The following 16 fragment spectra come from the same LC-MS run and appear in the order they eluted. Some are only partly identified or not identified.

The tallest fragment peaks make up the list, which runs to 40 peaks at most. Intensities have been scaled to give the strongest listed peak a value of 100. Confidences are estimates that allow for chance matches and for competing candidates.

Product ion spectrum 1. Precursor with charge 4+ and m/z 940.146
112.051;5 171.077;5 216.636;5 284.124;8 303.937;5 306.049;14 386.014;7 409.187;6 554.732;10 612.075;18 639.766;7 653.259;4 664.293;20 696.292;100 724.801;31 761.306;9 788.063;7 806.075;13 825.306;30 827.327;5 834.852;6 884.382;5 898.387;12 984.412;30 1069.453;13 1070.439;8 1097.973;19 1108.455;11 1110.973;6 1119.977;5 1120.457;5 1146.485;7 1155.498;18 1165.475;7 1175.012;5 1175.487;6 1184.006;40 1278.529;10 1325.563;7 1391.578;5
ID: GDP[+15.9949]GFQGAHGEP[+15.9949]GSRGEP[+15.9949]GEP[+15.9949]GTAGP[+15.9949]P[+15.9949]GPSVGDEDSM[+15.9949]R
Chance of being right: 30%
Lower-ranked matches: none
Annotated peaks:
y_3	409.187
y_5	653.259
y_7	825.306
y_10	1108.455
y_10^2	554.732
y_11	1165.475
y_12	1278.529
y_12^2	639.766
y_13	1391.578
y_13^2	696.292
y_14^2	724.801
b_11	1069.453
b_17^2	834.852
b_20^2	984.412
b_23^2	1119.977
b_24^2	1155.498
b_25^2	1184.006
b_28^2	1325.563
y_7-64	761.306
y_13-64^2	664.293
b_23-18^2	1110.973
b_24-18^2	1146.485
b_25-18^2	1175.012
b_25-17^2	1175.487
P[+15.9949]G internal	171.077
GP[+15.9949]P[+15.9949] internal	284.124

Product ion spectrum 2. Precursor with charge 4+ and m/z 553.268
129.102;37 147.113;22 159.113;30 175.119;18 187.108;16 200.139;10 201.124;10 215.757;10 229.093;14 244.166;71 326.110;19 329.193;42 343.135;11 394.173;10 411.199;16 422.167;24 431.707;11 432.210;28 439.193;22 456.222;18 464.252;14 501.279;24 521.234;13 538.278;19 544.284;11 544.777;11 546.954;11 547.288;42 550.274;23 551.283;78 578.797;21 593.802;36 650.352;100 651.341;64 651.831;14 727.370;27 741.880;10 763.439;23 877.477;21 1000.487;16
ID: no confident match

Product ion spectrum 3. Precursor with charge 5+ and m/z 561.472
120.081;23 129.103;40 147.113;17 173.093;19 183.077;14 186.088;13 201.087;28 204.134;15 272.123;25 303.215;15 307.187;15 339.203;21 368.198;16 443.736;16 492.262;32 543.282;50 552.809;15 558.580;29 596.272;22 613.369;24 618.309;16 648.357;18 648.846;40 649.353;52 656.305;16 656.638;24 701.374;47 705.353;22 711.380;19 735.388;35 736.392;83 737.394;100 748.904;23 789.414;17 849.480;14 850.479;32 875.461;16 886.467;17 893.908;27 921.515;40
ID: YRDMAEPAKETDHEIPTISGSTKPE as its M+1 isotope
Chance of being right: 50%
Lower-ranked matches: none
Annotated peaks:
y_6	618.309
b_10^2	596.272
b_14^3	558.580
b_15^2	893.908
y_5-18	543.282

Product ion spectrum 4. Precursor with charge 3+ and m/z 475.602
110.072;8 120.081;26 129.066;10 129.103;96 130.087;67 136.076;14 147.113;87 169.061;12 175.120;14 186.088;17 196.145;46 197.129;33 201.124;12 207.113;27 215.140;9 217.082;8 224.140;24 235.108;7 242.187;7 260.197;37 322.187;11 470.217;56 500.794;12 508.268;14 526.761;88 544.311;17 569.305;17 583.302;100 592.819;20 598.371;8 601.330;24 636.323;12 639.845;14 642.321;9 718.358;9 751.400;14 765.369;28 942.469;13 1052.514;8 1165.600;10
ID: unknown

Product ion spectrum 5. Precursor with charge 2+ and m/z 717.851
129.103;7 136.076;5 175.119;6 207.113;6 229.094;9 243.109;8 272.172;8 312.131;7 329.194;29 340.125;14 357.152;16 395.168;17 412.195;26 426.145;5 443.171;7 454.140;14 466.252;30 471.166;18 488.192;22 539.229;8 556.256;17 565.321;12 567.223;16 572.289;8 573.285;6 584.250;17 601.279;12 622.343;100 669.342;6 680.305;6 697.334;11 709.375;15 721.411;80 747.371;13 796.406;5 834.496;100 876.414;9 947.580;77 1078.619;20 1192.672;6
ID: AYGPGIEPTGN[+0.9840]MVK
Chance of being right: 40%
Lower-ranked matches: none
Annotated peaks:
y_7	747.371
y_8	876.414
y_11^2	572.289
y_1-18	129.103
a_2	207.113
imm. Y	136.076

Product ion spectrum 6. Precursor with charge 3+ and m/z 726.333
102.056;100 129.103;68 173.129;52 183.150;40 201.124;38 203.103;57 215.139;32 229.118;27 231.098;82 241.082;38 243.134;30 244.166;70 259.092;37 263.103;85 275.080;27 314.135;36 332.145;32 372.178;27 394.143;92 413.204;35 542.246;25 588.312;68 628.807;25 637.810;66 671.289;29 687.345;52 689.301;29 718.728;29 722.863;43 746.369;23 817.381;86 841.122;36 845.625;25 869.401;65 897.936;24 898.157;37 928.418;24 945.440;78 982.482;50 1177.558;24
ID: LPSDEDESGTEESDNTPLLK as its M+1 isotope
Chance of being right: 45%
Lower-ranked matches: none
Annotated peaks:
b_4	413.204
b_5	542.246
y_1-18	129.103
a_2	183.150
imm. E	102.056

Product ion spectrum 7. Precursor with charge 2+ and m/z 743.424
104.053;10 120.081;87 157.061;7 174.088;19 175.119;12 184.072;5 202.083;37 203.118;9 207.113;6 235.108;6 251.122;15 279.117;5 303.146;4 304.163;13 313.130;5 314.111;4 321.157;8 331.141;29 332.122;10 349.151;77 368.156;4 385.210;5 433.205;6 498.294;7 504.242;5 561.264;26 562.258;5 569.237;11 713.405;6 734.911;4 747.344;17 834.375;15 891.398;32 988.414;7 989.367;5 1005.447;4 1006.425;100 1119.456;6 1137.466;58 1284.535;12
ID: LC[+57.0215]GLRLRLAEQ[+0.9840]R
Chance of being right: 75%
Lower-ranked matches: none
Annotated peaks:
y_1	175.119
y_2	304.163
y_3	433.205
y_4	504.242
b_3	331.141
b_6	713.405
b_3-18	313.130
a_3	303.146
parent-17^2	734.911

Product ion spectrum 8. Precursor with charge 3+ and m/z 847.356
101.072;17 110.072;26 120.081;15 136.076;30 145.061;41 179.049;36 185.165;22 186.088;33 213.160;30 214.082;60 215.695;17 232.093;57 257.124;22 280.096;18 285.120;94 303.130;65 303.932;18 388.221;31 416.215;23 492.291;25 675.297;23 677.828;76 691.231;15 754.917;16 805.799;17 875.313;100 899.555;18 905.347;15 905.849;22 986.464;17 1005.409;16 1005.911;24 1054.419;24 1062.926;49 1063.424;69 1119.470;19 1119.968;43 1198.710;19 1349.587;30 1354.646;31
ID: SGSAIDSISLHW[+31.9898]DTYPSHC[+57.0215]NTC[+57.0215]
Chance of being right: 35%
Lower-ranked matches: none
Annotated peaks:
y_1	179.049
y_2	280.096
y_5	691.231
y_7	875.313
y_14^2	905.347
y_16^2	1005.409
y_17^2	1062.926
y_18^2	1119.470
b_2	145.061
b_3	232.093
b_4	303.130
b_5	416.215
y_17-17^2	1054.419
b_3-18	214.082
b_4-18	285.120
a_5	388.221
imm. H	110.072
imm. Y	136.076
y_14^2 isotope	905.849
y_16^2 isotope	1005.911
y_17^2 isotope	1063.424
y_18^2 isotope	1119.968

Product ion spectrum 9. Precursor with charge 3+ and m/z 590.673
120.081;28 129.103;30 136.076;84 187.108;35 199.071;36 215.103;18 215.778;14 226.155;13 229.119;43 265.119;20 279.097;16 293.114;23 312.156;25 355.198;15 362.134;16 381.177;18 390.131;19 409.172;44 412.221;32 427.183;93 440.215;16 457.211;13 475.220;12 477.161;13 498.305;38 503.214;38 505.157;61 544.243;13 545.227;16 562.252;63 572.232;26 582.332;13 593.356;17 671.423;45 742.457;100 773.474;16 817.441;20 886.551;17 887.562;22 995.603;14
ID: DVALGQPVVLAC[+57.0215]SALKK as its M+1 isotope
Chance of being right: 45%
Lower-ranked matches: none
Annotated peaks:
y_11^2	593.356
b_2	215.103
y_1-18	129.103
a_2	187.108

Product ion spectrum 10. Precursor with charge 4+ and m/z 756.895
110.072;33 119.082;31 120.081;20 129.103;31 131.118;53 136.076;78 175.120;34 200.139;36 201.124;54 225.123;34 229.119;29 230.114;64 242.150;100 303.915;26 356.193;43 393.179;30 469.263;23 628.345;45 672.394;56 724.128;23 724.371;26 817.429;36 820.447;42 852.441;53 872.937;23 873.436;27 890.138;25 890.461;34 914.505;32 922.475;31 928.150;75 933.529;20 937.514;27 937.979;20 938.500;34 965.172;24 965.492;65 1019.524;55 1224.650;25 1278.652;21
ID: IQNIGEQGHMALLGHSLGAYISTLDKEK as its M+1 isotope
Chance of being right: 45%
Lower-ranked matches: IQNIGEQ[+0.9840]GHMALLGHSLGAYISTLDKEK [10%]
The 1 Da shift has two readings: isotope or deamidation.
Annotated peaks (top candidate):
y_7	820.447
y_8	933.529
y_11	1224.650
y_24^3	852.441
y_25^3	890.138
y_26^3	928.150
b_2	242.150
b_3	356.193
y_1-18	129.103
y_17-17^2	914.505
b_2-17	225.123
imm. H	110.072
imm. Y	136.076

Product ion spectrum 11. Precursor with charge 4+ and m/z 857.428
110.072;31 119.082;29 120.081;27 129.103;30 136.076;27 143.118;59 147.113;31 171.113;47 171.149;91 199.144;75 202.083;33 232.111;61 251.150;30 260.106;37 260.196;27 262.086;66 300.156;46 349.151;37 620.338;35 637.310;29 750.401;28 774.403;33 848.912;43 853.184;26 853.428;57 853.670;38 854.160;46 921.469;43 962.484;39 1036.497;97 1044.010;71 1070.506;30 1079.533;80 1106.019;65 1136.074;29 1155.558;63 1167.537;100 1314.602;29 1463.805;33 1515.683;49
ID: C[+57.0215]VIKHPN[+0.9840]GTQETILLNHTFNETQIEWFR
Chance of being right: 35%
Lower-ranked matches: C[+57.0215]VIKHPNGTQETILLN[+0.9840]HTFNETQIEWFR [5%]
The fragments leave the site open.
Annotated peaks (top candidate):
y_4	637.310
y_5	750.401
b_2	260.106
b_4^2	251.150
y_7-17	962.484
b_5-18	620.338
a_2	232.111
parent-17^4	853.184
imm. H	110.072
imm. F	120.081
parent-17^4 isotope	853.428

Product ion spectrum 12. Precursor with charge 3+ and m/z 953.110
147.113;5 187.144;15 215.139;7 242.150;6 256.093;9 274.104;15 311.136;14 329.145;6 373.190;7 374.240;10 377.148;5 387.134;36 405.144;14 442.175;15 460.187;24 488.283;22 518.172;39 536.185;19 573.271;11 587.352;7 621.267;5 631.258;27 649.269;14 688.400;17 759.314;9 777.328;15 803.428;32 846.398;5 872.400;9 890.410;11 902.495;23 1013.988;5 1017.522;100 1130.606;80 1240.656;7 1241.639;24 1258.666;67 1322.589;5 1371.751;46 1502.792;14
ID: TLNFN[-17.0265]EEGDAEEAMVDNWRPAQPLK
Chance of being right: 20%
Lower-ranked matches: TLN[-17.0265]FNEEGDAEEAMVDNWRPAQPLK [20%]
The fragments leave the site open.
Annotated peaks (top candidate):
y_1	147.113
y_18^2	1013.988
b_2	215.139
b_5	573.271
a_2	187.144

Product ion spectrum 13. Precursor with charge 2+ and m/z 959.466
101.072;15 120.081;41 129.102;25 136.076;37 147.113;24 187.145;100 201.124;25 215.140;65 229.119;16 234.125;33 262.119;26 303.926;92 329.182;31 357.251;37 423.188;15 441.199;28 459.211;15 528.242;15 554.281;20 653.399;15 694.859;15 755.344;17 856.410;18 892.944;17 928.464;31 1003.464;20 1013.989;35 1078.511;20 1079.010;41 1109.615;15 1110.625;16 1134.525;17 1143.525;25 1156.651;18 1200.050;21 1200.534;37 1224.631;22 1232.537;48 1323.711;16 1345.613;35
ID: EVETLINDFTSSWGYR as its M+1 isotope
Chance of being right: 90%
Lower-ranked matches: none
Annotated peaks:
y_6	755.344
y_7	856.410
y_8	1003.464
y_10	1232.537
y_11	1345.613
b_2	229.119
b_4	459.211
b_4-18	441.199
b_5-18	554.281
a_2	201.124
FTSS internal	423.188
imm. F	120.081
imm. Y	136.076

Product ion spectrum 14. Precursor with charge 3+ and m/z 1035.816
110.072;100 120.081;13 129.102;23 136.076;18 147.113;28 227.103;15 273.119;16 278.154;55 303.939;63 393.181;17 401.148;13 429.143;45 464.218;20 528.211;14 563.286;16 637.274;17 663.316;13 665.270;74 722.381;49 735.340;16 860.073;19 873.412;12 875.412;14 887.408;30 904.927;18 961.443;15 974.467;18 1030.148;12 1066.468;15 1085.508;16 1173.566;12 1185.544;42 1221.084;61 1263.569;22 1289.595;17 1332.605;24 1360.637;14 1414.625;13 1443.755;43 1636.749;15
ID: C[+39.9949]GDLVHPLVYC[+57.0215]PELHFSEFTSAVADMK
Chance of being right: 70%
Lower-ranked matches: none
Annotated peaks:
y_1	147.113
y_2	278.154
y_3	393.181
y_4	464.218
y_5	563.286
y_11	1185.544
y_12	1332.605
y_13^2	735.340
y_16^2	904.927
y_18^2	1066.468
y_21^2	1221.084
y_22^2	1289.595
b_4	429.143
b_5	528.211
b_6	665.270
b_8	875.412
b_9	974.467
b_14	1636.749
b_15^2	887.408
b_25^2	1414.625
y_1-18	129.102
a_4	401.148
a_6	637.274
parent-17^3	1030.148
PE internal	227.103
imm. H	110.072
imm. F	120.081
imm. Y	136.076

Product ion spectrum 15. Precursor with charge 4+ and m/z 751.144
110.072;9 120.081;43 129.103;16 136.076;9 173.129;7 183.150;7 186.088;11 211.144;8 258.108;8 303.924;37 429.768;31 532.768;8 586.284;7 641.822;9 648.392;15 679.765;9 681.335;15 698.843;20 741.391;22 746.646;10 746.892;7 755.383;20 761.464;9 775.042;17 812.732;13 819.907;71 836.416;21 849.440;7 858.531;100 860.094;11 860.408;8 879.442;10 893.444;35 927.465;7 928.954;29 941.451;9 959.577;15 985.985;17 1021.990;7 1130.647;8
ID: DRQILDWHFANLEFANATPLSTLSLK as its M+1 isotope
Chance of being right: 55%
Lower-ranked matches: DRQILDWHFANLEFAN[+0.9840]ATPLSTLSLK [30%]
The 1 Da shift has two readings: isotope or deamidation.
Annotated peaks (top candidate):
y_6	648.392
y_8	858.531
y_8^2	429.768
y_9	959.577
b_6	741.391
b_7	927.465
b_8^2	532.768
b_10^2	641.822
b_11^2	698.843
b_12^2	755.383
b_13^2	819.907
b_14^2	893.444
b_15^2	928.954
b_16^2	985.985
b_17^3	681.335
y_1-18	129.103
parent-17^4	746.646
PL-28 internal	183.150
AN internal	186.088
PL internal	211.144
imm. H	110.072
imm. F	120.081
parent-17^4 isotope	746.892

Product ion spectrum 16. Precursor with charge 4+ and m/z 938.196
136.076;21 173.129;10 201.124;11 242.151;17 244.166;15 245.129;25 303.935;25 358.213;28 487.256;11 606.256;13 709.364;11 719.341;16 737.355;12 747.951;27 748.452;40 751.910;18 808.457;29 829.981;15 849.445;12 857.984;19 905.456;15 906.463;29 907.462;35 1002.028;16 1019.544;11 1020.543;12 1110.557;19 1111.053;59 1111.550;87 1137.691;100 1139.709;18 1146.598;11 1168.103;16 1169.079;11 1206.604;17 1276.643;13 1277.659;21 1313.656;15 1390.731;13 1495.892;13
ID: ISMDC[+57.0215]PEHLESIDSMC[+57.0215]QVLSGLVDEEVKTGIQK as its M+2 isotope
Chance of being right: 55%
Lower-ranked matches: ISMDC[+57.0215]PEHLESIDSMC[+57.0215]Q[+0.9840]VLSGLVDEEVKTGIQK as its M+1 isotope [5%]
The 1 Da shift has two readings: isotope or deamidation.
Annotated peaks (top candidate):
y_10	1146.598
y_14^2	751.910
y_15^2	808.457
y_16^2	857.984
y_18^2	1002.028
y_20^2	1111.053
b_2	201.124
a_2	173.129
y_20^2 isotope	1111.550

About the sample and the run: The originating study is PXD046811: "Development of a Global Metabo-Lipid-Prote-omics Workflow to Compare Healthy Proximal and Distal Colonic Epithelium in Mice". The biological source of the sample is Mus musculus. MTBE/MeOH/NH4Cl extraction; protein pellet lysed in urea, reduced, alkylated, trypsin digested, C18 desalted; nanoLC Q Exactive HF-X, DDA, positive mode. Experimental condition: genotype: wild type; health: healthy. The digest was prepared with trypsin. MS/MS on Q Exactive HF-X, fragmentation by HCD.